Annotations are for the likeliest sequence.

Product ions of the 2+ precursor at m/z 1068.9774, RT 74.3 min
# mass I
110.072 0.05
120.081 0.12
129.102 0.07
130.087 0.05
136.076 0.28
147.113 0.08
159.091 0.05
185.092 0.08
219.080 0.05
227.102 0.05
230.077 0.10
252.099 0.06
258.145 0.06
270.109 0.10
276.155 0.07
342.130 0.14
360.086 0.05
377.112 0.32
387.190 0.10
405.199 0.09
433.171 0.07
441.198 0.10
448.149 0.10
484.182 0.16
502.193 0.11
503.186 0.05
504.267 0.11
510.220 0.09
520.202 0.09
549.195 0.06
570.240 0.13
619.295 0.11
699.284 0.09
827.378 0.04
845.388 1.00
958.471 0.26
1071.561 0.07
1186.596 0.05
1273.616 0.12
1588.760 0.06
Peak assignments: 129.102 [y1-H2O] | 130.087 [y1-NH3] | 147.113 [y1] | 219.080 [internal M(ox)A] | 227.102 [internal PE] | 230.077 [b2] | 258.145 [y2-H2O] | 276.155 [y2] | 342.130 [internal PED] | 360.086 [b3-NH3] | 377.112 [b3] | 387.190 [y3-H2O] | 405.199 [y3] | 441.198 [internal PEDV] | 448.149 [b4] | 504.267 [y4] | 549.195 [b5] | 570.240 [internal PEDVE] | 619.295 [y5] | 699.284 [internal PEDVEE] | 827.378 [y7-H2O] | 845.388 [y7] | 958.471 [y8] | 1071.561 [y9] | 1273.616 [y11] | 1588.760 [y14]
Top candidate: DNM(ox)ATSDLSDILPEDVEEK
Match probability: 99%
Mods: oxidation on M3
Formula: C87H141N21O39S
Share of listed intensity explained: 72%
Bond coverage: 13 of 18
Residues whose order the peaks leave open: D1-N2, S6-L8, S9-D10, P13-E14

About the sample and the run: Sample from Drosophila melanogaster. Proteins were cut into peptides with trypsin. MS/MS on Q Exactive, fragmentation by HCD.